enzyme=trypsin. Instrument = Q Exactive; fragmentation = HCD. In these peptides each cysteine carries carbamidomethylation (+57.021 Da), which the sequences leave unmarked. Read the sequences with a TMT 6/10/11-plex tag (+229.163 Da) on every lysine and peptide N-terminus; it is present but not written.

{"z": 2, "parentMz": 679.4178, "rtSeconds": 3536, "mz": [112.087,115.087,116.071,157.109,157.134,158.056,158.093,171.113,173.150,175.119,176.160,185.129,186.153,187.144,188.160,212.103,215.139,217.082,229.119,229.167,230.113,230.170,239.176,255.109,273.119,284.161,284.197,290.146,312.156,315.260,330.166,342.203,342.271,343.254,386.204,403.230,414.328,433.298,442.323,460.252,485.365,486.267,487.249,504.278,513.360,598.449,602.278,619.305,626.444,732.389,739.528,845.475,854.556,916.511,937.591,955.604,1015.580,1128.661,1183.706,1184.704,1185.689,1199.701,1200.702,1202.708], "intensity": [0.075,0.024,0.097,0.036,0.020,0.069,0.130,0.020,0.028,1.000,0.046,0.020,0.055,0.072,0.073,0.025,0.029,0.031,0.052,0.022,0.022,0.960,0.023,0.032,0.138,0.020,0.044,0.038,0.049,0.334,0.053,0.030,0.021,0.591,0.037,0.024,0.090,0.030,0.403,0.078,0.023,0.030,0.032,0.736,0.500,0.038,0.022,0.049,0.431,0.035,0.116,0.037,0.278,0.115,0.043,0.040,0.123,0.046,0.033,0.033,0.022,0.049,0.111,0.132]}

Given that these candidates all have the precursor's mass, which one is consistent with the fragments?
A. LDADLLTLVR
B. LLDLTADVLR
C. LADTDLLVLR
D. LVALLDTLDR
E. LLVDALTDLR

The peptide is LVALLDTLDR (D).

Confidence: 0.99
Ion assignments: 175.119 is y1, 230.170 is intact tag, 504.278 is y4, 343.254 is b1, 513.360 is b3, 626.444 is b4, 442.323 is b2, 315.260 is a1, 854.556 is b6, 273.119 is y2-NH3, 158.093 is y1-NH3, 1015.580 is y9, 739.528 is b5, 916.511 is y8, 414.328 is a2, 112.087 is immonium R-NH3, 187.144 is int. TL-CO, 330.166 is int. LDT, 229.119 is int. LD, 312.156 is int. LDT-H2O, 619.305 is y5, 284.197 is int. VAL, 937.591 is b7-H2O, 955.604 is b7, 598.449 is a4, 290.146 is y2, 386.204 is y3-NH3, 845.475 is y7, 157.109 is y1-H2O, 732.389 is y6, 1184.704 is b9 M+1, 1183.706 is b9, 487.249 is y4-NH3, 217.082 is int. DT, 486.267 is y4-H2O, 342.203 is int. LLD, 215.139 is int. TL, 403.230 is y3, 485.365 is a3, 602.278 is y5-NH3, 157.134 is int. AL-CO, 171.113 is int. VA, 185.129 is int. AL